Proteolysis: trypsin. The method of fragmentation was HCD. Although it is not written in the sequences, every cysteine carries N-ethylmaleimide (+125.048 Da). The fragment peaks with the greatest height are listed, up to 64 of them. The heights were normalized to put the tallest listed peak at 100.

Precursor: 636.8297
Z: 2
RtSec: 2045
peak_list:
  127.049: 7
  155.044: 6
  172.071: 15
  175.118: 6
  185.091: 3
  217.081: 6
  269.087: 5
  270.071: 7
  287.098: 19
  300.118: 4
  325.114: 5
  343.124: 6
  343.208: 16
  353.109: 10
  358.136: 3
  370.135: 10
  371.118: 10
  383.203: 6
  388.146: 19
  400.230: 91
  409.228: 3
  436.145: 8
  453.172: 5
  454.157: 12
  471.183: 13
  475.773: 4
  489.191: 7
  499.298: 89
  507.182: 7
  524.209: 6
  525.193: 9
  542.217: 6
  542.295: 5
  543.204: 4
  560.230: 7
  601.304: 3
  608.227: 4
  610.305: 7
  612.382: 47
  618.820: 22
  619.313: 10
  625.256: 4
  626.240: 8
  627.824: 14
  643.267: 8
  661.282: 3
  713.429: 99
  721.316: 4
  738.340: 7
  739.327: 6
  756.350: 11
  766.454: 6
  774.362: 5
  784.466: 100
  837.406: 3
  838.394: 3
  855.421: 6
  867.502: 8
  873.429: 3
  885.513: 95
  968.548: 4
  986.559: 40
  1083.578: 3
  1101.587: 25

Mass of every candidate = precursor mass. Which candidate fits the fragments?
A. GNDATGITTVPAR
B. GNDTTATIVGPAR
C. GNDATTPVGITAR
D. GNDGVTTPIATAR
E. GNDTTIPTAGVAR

It is B, GNDTTATIVGPAR.

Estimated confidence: very high
Fragment ions:
155.044  b2-NH3
172.071  b2
175.118  y1
217.081  internal DT
269.087  b3-H2O
270.071  b3-NH3
287.098  b3
343.208  y3
370.135  b4-H2O
371.118  b4-NH3
383.203  y4-NH3
388.146  b4
400.230  y4
471.183  b5-H2O
489.191  b5
499.298  y5
542.217  b6-H2O
542.295  y11-H2O 2+
543.204  b6-NH3
560.230  b6
612.382  y6
627.824  prec-H2O 2+
643.267  b7-H2O
661.282  b7
713.429  y7
756.350  b8-H2O
766.454  y8-H2O
774.362  b8
784.466  y8
855.421  b9-H2O
867.502  y9-H2O
873.429  b9
885.513  y9
968.548  y10-H2O
986.559  y10
1083.578  y11-H2O
1101.587  y11